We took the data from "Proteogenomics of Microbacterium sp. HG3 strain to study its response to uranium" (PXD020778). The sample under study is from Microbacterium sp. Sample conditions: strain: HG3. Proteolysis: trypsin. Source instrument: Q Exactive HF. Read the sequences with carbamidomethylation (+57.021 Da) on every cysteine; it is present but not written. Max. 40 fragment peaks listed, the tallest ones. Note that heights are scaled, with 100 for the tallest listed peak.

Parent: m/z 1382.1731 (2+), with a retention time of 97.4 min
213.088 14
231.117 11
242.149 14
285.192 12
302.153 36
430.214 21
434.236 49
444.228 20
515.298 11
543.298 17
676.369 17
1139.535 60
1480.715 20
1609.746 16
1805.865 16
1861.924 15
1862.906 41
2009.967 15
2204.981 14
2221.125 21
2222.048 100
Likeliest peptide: MVAAGLPDFGPVQNNISFNDEIGTTR
Confidence: strong
Mods: none
Chemical formula: C120H187N33O40S
Calculated monoisotopic mass: 2762.3334 Da
Mass error: -0.6 ppm
Intensity explained: 51%
Bond coverage: 9 of 25
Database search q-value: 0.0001
Precursor neutral mass: 2762.332 Da
Residues whose order the peaks leave open: M1-V2, A4-G5, P7-F9, G10-Q13, N14-I16, S17-D20, E21-I22, G23-R26
Matched peaks: 213.088 (internal-PD); 231.117 (b2+); 242.149 (internal-VAA); 302.153 (b3+); 430.214 (b5+); 434.236 (y4+); 543.298 (b6+); 676.369 (y6+); 1139.535 (y10+); 1480.715 (y13+); 1861.924 (y17+)